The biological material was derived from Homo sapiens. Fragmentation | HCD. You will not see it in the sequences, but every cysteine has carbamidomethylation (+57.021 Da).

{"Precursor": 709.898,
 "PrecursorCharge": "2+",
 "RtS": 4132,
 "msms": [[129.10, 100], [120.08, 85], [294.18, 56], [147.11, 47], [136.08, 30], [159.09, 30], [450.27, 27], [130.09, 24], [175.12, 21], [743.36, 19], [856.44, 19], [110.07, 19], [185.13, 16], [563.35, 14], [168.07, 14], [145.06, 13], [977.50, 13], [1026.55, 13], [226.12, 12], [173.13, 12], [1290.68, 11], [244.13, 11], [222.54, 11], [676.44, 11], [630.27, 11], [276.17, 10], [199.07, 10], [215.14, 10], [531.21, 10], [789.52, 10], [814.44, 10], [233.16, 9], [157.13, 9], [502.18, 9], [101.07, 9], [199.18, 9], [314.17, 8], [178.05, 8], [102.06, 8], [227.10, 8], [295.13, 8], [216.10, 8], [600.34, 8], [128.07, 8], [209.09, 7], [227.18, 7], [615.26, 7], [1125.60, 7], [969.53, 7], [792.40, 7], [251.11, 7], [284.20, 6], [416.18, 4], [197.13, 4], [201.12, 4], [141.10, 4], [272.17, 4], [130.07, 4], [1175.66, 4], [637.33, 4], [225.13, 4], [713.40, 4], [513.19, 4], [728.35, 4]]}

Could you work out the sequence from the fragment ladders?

From precursor m/z 709.898 and charge 2+, the neutral mass comes to 1417.781 Da.

y-ion ladder, read starting at the C-terminus, from H2O plus a proton (19.018):
y1 147.11: +128.09 = K
y2 294.18: +147.07 = F
y(n) 450.27: +156.09 = possibly R, or G + V (order not shown)
y(n) 563.35: +113.08 = L/I
y(n) 676.44: +113.09 = L/I
y(n) 789.52: +113.08 = L/I
y(n) 1175.66: +386.14 = an unread stretch
y(n) 1290.68: +115.02 = D
Gap between the last y ion and the whole peptide (MH+): 128.11 = K

b ions in order from the N-terminus, measured from a proton (1.007):
b2 244.13: +243.12 = possibly D + K, or R + S (order not shown)
b4 416.18: +172.05 = possibly D + G (order not shown)
b5 531.21: +115.03 = D
b6 630.27: +99.06 = V
b7 743.36: +113.09 = L/I
b8 856.44: +113.08 = L/I
b9 969.53: +113.09 = L/I
b10 1026.55: +57.02 = G
b11 1125.60: +99.05 = V
Remaining mass between the last b ion and MH+ - H2O: 275.18 = possibly F + K (order not shown)

From these steps alone: KD(172.05 Da)DVLLLGVFK. Read L as L or I.

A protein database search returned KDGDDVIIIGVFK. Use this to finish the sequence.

172.05 = GD (calculated 172.048)
Whole peptide: calculated 1417.782 Da, measured 1417.781.

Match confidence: 99%
Interpreted peaks: 120.08 = immonium F, 129.10 = y1-H2O, 130.09 = y1-NH3, 147.11 = y1, 199.18 = internal II-CO, 226.12 = b2-H2O, 227.10 = b2-NH3, 227.18 = internal II, 244.13 = b2, 276.17 = y2-H2O, 284.20 = internal IIG, 294.18 = y2, 416.18 = b4, 450.27 = y4, 513.19 = b5-H2O, 531.21 = b5, 563.35 = y5, 630.27 = b6, 637.33 = y12-NH3++, 676.44 = y6, 743.36 = b7, 789.52 = y7, 856.44 = b8, 969.53 = b9, 1026.55 = b10, 1125.60 = b11, 1175.66 = y11, 1290.68 = y12